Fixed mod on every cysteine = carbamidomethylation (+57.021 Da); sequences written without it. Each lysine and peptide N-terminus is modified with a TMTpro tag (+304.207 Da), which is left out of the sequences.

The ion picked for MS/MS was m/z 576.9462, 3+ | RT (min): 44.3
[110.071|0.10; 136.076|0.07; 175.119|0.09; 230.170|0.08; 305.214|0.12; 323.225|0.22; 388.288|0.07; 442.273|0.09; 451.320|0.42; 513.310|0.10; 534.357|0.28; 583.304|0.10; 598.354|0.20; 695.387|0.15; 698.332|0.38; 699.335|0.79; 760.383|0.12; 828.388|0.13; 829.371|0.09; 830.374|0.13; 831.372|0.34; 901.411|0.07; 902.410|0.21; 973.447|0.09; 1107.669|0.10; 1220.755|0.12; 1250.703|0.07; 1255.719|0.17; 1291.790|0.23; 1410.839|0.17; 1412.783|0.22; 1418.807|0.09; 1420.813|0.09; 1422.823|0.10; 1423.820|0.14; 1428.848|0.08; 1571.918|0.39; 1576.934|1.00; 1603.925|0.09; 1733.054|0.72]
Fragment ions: 451.320 y1 | 598.354 y2 | 583.304 b2 | 698.332 b3 | 829.371 b4 | 534.357 y2-64 | 136.076 imm Y | 305.214 intact tag
Proposed sequence: YDDMAACM[+15.9949]K
P(correct): 99%
Modifications: oxidation on M8; Chemical formula: C60[13C]14H119N13[15N]4O23S3; Theoretical neutral mass: 1727.8178 Da; Precursor error: -0.6 ppm; Intensity explained: 20%; Taxon: Rattus norvegicus; Precursor neutral mass: 1727.817 Da

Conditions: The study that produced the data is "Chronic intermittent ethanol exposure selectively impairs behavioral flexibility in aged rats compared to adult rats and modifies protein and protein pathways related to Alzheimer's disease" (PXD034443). The analysed material came from Rattus norvegicus. Experimental condition: material: hippocampus; time: young adult (8 weeks old at start); tmt mix: ethanol gavage and water gavage rats; fraction: 20. Protease: trypsin. Acquisition was done on Q Exactive HF.